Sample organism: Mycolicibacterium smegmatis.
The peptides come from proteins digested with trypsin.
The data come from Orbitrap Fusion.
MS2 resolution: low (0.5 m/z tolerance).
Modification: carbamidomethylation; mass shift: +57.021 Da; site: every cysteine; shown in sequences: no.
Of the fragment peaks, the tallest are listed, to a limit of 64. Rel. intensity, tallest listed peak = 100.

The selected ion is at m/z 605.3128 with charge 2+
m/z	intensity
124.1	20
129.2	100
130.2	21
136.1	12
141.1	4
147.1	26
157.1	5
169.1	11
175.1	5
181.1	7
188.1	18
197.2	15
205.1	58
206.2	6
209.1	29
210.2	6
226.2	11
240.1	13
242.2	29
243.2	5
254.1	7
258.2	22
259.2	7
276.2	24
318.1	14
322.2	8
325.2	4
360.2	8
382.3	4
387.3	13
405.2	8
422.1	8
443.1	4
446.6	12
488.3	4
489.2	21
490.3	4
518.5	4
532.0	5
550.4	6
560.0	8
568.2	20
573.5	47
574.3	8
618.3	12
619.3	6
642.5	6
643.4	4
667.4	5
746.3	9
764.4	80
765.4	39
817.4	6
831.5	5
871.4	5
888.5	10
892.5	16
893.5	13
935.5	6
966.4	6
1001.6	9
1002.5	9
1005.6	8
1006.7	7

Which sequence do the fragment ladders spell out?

The precursor ion at m/z 605.3128 carries charge 2+, so its neutral mass is 1208.611 Da.

y series, read from the C-terminus, beginning at water plus a proton (19.018):
y1 147.1: +128.1 = K/Q
y2 276.2: +129.1 = E
y3 405.2: +129.0 = E
y4 568.2: +163.0 = Y
y5 667.4: +99.2 = V
y6 764.4: +97.0 = P
y7 892.5: +128.1 = K/Q
y8 1005.6: +113.1 = L/I
Spacing between the final y ion and MH+: 204.0 = a gap that could be F + G, or G + M(+15.99)

b series, N-terminal residue first, counted from a proton (1.007):
b2 205.1: +204.1 = a gap that could be F + G, or G + M(+15.99)
b3 318.1: +113.0 = L/I
b ion 642.5: +324.4 = an unresolved gap

Putting the steps together: <gap 204.1>L(K/Q)PVYEE(K/Q). This is not a full sequence. Mass does not tell L from I, so L stands for either.

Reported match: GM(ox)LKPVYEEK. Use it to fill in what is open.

204.1 = GM(ox) (calculated 204.057)
The peptide's calculated mass is 1208.611 Da.

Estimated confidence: confident
Identified fragments: 129.2 [y1-H2O] | 136.1 [Y immonium] | 147.1 [y1] | 205.1 [b2] | 258.2 [y2-H2O] | 276.2 [y2] | 318.1 [b3] | 387.3 [y3-H2O] | 405.2 [y3] | 568.2 [y4] | 642.5 [b6] | 667.4 [y5] | 746.3 [y6-H2O] | 764.4 [y6] | 765.4 [y6 M+1] | 892.5 [y7] | 1005.6 [y8]